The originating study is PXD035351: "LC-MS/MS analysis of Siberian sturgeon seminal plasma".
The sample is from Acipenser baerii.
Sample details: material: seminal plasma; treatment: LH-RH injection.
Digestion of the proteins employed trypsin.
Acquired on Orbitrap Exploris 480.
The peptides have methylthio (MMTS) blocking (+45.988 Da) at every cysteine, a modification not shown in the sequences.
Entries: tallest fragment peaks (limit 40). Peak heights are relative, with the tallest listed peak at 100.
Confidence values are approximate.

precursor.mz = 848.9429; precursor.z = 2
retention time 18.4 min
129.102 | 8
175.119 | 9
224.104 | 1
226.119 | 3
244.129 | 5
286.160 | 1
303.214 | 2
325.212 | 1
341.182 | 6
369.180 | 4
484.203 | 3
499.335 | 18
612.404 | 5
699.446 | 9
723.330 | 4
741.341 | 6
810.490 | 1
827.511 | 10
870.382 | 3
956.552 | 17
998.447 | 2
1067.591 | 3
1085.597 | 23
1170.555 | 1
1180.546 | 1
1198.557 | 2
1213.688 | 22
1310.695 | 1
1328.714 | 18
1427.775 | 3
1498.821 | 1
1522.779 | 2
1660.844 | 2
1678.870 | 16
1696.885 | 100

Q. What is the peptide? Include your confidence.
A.
1. [Gln->pyro-Glu]-QSAVDKEEQSLPVKR: 0.99

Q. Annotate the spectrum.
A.
- y1, 175.12
- y2, 303.21
- y4, 499.34
- y6, 699.45
- y7, 827.51
- y8, 956.55
- y9, 1085.60
- y10, 1213.69
- y11, 1328.71
- y12, 1427.78
- y13, 1498.82
- b4, 369.18
- b5, 484.20
- b7, 741.34
- b8, 870.38
- b9, 998.45
- b11, 1198.56
- b14, 1522.78
- y7-NH3, 810.49
- y9-H2O, 1067.59
- y11-H2O, 1310.70
- b7-H2O, 723.33
- b11-H2O, 1180.55
- a4, 341.18
- a11, 1170.56
- precursor, 1696.89
- DK internal, 244.13